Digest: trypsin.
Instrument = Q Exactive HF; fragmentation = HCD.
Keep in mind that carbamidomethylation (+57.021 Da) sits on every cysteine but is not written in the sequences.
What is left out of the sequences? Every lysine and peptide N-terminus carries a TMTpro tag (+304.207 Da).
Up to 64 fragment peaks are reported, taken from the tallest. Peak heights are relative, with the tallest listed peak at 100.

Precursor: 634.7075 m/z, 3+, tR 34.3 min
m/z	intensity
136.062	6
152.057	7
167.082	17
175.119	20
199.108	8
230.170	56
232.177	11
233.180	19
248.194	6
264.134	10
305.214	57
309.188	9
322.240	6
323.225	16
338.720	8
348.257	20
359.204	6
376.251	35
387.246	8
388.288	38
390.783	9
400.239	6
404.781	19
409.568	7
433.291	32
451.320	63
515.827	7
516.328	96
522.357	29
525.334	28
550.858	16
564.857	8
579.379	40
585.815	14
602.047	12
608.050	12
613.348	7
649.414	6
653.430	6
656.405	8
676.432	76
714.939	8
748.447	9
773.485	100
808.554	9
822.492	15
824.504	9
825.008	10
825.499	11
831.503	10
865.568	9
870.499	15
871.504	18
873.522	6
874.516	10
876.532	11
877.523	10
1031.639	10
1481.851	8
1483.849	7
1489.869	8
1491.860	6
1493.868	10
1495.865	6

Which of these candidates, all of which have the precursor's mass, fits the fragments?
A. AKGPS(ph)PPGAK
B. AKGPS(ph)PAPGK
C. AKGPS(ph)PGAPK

Pick A, AKGPS(ph)PPGAK.

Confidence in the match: very strong, 99%
What each peak is: 773.485: y5, 516.328: b5-H3PO4 2+, 676.432: y4, 451.320: y1, 305.214: intact tag, 579.379: y3, 376.251: b1, 433.291: b3 2+, 522.357: y2, 348.257: a1, 404.781: b2 2+, 602.047: prec-H3PO4 3+, 865.568: b3, 808.554: b2, 387.246: y5 2+, 338.720: y4 2+, 564.857: b6-H3PO4 2+, 714.939: y9-H3PO4 2+